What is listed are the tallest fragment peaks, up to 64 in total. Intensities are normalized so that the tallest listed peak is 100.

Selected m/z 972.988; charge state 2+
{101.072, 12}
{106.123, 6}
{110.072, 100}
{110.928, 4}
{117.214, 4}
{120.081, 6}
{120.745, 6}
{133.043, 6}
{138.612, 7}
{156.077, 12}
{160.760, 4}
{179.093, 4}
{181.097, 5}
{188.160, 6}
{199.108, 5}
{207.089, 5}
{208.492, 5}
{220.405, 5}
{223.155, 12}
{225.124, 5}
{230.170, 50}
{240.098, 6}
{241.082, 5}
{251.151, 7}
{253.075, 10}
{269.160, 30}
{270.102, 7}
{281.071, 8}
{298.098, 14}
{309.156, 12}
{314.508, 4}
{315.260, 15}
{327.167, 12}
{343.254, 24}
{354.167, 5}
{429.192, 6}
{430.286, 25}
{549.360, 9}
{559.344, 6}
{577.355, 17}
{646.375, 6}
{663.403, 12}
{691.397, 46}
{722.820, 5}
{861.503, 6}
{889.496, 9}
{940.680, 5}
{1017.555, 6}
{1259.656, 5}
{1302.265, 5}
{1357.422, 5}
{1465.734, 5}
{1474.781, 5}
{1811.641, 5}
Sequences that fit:
  (+229.16)-LSFNPTQLEEQC(+57.02)HI (prob. 99%)
Mods: a TMT 6/10/11-plex tag on the N-terminus and carbamidomethylation on C12; Cleavages seen: 8 of 13; Protein match: Beta-lactoglobulin (LGB, P02754); Neutral mass: 1943.961 Da; Residues the ladder does not order: P5-T6, L8-Q11, H13-I14
Ions assigned: 269.160 y2; 429.192 y3; 343.254 b1; 430.286 b2; 577.355 b3; 691.397 b4; 889.496 b6; 1017.555 b7; 251.151 y2-H2O; 559.344 b3-H2O; 315.260 a1; 549.360 a3; 663.403 a4; 861.503 a6; 181.097 internal PT-H2O; 199.108 internal PT; 270.102 internal C(+57.02)H-CO; 298.098 internal C(+57.02)H; 309.156 internal PTQ-H2O; 327.167 internal PTQ; 101.072 immonium Q; 110.072 immonium H; 120.081 immonium F; 133.043 immonium C(cam); 230.170 cleaved tag

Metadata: Sample from Homo sapiens. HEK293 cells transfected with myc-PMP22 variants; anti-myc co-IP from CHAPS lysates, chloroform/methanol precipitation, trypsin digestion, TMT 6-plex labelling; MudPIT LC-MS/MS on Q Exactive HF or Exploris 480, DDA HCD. The sample: strain: HEK293; material: cell lysate; treatment: anti-myc co-immunoprecipitation (PMP22 bait); extract: anti-myc immunoprecipitate; method: TMT 6-plex, MudPIT LC-MS/MS. The proteins were cleaved with trypsin. Fragmentation used: HCD.